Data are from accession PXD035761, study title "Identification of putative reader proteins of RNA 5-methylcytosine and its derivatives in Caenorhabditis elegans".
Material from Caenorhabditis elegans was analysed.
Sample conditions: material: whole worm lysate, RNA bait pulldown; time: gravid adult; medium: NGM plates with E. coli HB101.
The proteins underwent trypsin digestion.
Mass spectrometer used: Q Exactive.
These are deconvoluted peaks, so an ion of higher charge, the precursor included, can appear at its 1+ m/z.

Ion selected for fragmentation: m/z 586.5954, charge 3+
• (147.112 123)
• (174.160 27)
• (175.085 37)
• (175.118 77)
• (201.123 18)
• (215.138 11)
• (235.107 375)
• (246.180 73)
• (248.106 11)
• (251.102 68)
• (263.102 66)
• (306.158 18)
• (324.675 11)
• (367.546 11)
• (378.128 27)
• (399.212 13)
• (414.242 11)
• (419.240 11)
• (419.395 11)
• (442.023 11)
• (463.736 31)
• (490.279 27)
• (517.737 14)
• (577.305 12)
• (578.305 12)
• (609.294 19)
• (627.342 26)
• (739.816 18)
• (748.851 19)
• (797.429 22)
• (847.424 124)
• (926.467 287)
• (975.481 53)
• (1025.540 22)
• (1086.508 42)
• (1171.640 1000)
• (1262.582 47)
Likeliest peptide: DFDYNQQGYHAIMR
Posterior probability: 0.99
Next best: none close
PTMs: none
Chemical formula: C77H108N22O24S
Calculated monoisotopic mass: 1756.7628 Da
Precursor error: +0.9 ppm
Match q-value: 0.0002
Protein match: Piwi-like protein ergo-1 (ergo-1, O61931)
Stretches of unproven order: D1-F2, N5-Q6, G8-Y9
Fragment ions: 175.118 (y1), 235.107 (a2), 263.102 (b2), 306.158 (y2), 378.128 (b3), 419.240 (y3), 490.279 (y4), 609.294 (y10++), 627.342 (y5), 847.424 (y7), 975.481 (y8), 1086.508 (y9-NH3)